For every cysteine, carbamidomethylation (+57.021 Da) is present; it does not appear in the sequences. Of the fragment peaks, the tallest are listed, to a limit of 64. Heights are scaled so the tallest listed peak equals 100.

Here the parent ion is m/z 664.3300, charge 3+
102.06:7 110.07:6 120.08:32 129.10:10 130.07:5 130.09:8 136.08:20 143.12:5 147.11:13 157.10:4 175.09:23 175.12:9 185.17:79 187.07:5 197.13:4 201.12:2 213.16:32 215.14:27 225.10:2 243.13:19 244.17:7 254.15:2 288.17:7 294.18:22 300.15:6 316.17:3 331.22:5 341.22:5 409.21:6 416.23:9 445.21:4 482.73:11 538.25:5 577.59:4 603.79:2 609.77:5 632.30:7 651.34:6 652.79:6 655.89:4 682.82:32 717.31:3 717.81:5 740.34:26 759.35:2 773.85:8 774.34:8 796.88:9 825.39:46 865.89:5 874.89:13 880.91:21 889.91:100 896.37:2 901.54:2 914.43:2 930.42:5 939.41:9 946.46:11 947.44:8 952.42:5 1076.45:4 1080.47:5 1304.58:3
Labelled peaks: {"y1 +R": 175.12, "y2 +R": 331.22, "y8^2+": 482.73, "y10^2+ +LQ[Deamidated]": 603.79, "y11^2+ +G": 632.30, "y12^2+ +T": 682.82, "y13^2+ +D": 740.34, "y14^2+ +L": 796.88, "y15^2+ +G": 825.39, "y16^2+ +E": 889.91, "y17^2+ +I": 946.46, "b2 +VI": 213.16, "y7-18^2+": 445.21, "y9-17": 1076.45, "y9-18^2+": 538.25, "y16-18^2+": 880.91, "a2": 185.17, "int. VG-28": 129.10, "int. VG": 157.10, "int. EG": 187.07, "int. IE-28": 215.14, "int. IE": 243.13, "int. IEG": 300.15, "Imm-E": 102.06}
Sequences that fit:
- VIEGLDTGLQ[Deamidated]GMCVGERR (0.99)
Calculated mass: 1989.9612 Da
Explained intensity: 62%
Protein: Peptidyl-prolyl cis-trans isomerase FKBP10 (FKBP10, Q96AY3)
Location: 435-452
Taxon: Homo sapiens
Residues the ladder does not order: L9-Q10, G11-E16

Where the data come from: Species sampled: Homo sapiens. Sample details: material: cells; extract: HLA class I bound peptides (immunoprecipitation); fraction: SCX fraction 2. The method of fragmentation was HCD.